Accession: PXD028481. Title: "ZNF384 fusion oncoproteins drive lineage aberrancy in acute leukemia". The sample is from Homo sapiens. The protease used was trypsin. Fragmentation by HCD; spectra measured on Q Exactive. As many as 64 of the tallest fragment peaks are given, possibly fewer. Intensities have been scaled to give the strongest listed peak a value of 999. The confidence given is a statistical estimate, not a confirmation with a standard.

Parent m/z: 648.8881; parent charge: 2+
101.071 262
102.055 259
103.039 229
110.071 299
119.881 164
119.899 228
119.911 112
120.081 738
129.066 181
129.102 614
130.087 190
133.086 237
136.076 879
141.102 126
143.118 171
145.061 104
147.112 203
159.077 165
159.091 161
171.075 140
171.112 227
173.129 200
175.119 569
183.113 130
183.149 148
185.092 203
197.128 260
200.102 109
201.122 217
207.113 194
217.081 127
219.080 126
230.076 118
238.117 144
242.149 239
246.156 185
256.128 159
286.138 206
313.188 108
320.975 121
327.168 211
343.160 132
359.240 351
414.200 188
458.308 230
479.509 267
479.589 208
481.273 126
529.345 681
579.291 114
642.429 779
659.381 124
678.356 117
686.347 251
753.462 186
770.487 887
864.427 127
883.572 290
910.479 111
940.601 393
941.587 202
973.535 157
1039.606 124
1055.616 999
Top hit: AGLN[+0.9840]GLQLAVLAR - 99%
Modifications: deamidation on N4 | Precursor mass error: +4.2 ppm | Matched intensity: 42% | Measured neutral mass: 1295.762 Da | Order not fixed by the main ion series: A1-G2
Assignments:
101.071 262 a2
102.055 259 n/a
103.039 229 n/a
110.071 299 n/a
119.881 164 n/a
119.899 228 n/a
119.911 112 n/a
120.081 738 n/a
129.066 181 b2
129.102 614 n/a
130.087 190 n/a
133.086 237 n/a
136.076 879 n/a
141.102 126 n/a
143.118 171 n/a
145.061 104 n/a
147.112 203 n/a
159.077 165 n/a
159.091 161 n/a
171.075 140 n/a
171.112 227 n/a
173.129 200 n/a
175.119 569 y1
183.113 130 n/a
183.149 148 n/a
185.092 203 n/a
197.128 260 n/a
200.102 109 n/a
201.122 217 n/a
207.113 194 n/a
217.081 127 n/a
219.080 126 n/a
230.076 118 n/a
238.117 144 n/a
242.149 239 b3
246.156 185 y2
256.128 159 n/a
286.138 206 internal GLN[+0.9840]
313.188 108 internal QLA
320.975 121 n/a
327.168 211 n/a
343.160 132 internal GLN[+0.9840]G
359.240 351 y3
414.200 188 b5
458.308 230 y4
479.509 267 n/a
479.589 208 n/a
481.273 126 n/a
529.345 681 y5
579.291 114 n/a
642.429 779 y6
659.381 124 n/a
678.356 117 n/a
686.347 251 n/a
753.462 186 y7-17
770.487 887 y7
864.427 127 n/a
883.572 290 y8
910.479 111 n/a
940.601 393 y9
941.587 202 n/a
973.535 157 n/a
1039.606 124 n/a
1055.616 999 y10